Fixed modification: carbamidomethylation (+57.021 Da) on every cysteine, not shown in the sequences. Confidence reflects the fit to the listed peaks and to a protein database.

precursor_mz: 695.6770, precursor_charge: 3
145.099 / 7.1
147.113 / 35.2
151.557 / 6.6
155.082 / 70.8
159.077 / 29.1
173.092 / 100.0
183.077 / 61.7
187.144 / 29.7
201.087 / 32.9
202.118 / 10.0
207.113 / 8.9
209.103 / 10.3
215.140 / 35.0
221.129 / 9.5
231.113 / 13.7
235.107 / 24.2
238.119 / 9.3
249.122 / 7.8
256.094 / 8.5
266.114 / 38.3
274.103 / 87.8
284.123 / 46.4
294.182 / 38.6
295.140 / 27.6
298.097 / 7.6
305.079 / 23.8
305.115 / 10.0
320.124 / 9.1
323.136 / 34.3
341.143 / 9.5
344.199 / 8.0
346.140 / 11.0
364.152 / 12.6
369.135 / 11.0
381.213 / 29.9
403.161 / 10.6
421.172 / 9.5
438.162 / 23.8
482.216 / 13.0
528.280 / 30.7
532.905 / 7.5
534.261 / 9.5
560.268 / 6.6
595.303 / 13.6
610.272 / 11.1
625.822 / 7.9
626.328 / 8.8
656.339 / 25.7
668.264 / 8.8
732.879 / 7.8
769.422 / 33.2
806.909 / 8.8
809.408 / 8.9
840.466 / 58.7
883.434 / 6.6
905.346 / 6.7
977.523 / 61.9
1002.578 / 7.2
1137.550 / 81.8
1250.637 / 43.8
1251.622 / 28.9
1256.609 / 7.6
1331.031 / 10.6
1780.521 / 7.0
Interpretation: EATGDFTLLCHALQFSFK
Confidence: very high
Other candidates: n/a
Modified residues: only the fixed ones
Elemental formula: C95H141N23O28S
Monoisotopic mass: 2084.0037 Da
Backbone bonds with an ion: 13 of 17
Species: Sordaria macrospora
Interpreted peaks:
147.113	y_1
294.182	y_2
381.213	y_3
528.280	y_4
656.339	y_5
769.422	y_6
840.466	y_7
977.523	y_8
1137.550	y_9
1250.637	y_10
625.822	y_10 2+
732.879	y_12 2+
595.303	y_15 3+
201.087	b_2
560.268	y_9-H2O 2+
883.434	y_15-H2O 2+
183.077	b_2-H2O
284.123	b_3-H2O
341.143	b_4-H2O
173.092	a_2
159.077	int. TG
187.144	int. TL-CO
207.113	int. FS-CO
209.103	int. HA
215.140	int. TL
221.129	int. FT-CO
231.113	int. FT-H2O
235.107	int. FS
249.122	int. FT
256.094	int. TGD-H2O
274.103	int. TGD
298.097	int. CH
320.124	int. GDF
346.140	int. DFT-H2O
364.152	int. DFT
369.135	int. CHA
421.172	int. TGDF
482.216	int. LCHA
626.328	y_10 2+ M+1

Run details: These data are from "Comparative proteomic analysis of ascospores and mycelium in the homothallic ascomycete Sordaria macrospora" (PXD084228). The sample was obtained from Sordaria macrospora. The sample: genotype: wild type; medium: SWG medium. Proteolysis was carried out with trypsin. Acquisition: HCD on Q Exactive HF.